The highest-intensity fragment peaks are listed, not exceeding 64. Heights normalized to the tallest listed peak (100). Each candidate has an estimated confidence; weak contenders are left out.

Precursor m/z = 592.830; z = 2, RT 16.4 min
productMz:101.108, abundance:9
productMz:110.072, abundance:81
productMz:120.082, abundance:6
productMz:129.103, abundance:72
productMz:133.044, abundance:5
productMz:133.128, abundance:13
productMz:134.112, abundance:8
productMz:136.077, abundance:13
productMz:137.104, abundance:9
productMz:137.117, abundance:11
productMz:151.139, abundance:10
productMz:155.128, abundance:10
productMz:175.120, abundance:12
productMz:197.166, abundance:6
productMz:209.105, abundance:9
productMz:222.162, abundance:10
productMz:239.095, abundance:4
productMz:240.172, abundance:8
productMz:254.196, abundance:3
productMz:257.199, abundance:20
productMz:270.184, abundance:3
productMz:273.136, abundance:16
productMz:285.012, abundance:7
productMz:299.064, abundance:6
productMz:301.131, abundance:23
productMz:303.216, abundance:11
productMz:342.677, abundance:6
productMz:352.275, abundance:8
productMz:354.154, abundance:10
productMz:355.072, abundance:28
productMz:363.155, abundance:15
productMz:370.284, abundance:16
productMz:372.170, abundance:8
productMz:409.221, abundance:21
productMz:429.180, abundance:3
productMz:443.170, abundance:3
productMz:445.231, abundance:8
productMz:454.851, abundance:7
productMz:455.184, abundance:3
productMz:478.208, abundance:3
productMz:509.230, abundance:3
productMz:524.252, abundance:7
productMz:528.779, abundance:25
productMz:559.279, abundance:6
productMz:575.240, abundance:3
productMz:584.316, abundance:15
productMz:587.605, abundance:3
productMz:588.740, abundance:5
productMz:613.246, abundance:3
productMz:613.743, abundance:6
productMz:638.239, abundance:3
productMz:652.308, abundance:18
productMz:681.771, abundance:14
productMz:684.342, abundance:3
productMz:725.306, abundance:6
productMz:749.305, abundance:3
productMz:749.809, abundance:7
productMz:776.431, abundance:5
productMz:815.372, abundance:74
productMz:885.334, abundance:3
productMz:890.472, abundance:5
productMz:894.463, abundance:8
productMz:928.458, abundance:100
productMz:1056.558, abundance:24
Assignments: 175.12 -> y1 +R | 409.22 -> y3 +AY | 524.25 -> y4 +D | 652.31 -> y5 +Q | 815.37 -> y6 +Y | 928.46 -> y7 +I | 1056.56 -> y8 +K | 528.78 -> y8++ | 257.20 -> b2 +KK | 370.28 -> b3 +I | 776.43 -> b6 +YQD | 240.17 -> b2-NH3 | 352.28 -> b3-H2O | 101.11 -> a1 | 584.32 -> precursor-NH3++ | 136.08 -> Imm-Y
Proposed sequence: KKIYQDAYR (confidence 0.99)
Modified residues: none
Elemental formula: C54H85N15O15
Cleavages seen: 7 of 8
From protein: Transcription factor A, mitochondrial (TFAM, Q00059)
Residues: 96-104
Neutral mass: 1183.645 Da

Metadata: Species of origin: Homo sapiens. The sample: extract: whole proteome; method: triplex SILAC (light/medium/heavy), basic reversed-phase fractionation, Q Exactive; silac mix: light DMSO, medium lenalidomide 1 uM, heavy lenalidomide 10 uM; fraction: 17. Proteins were cut into peptides with trypsin. Fragmentation type: HCD.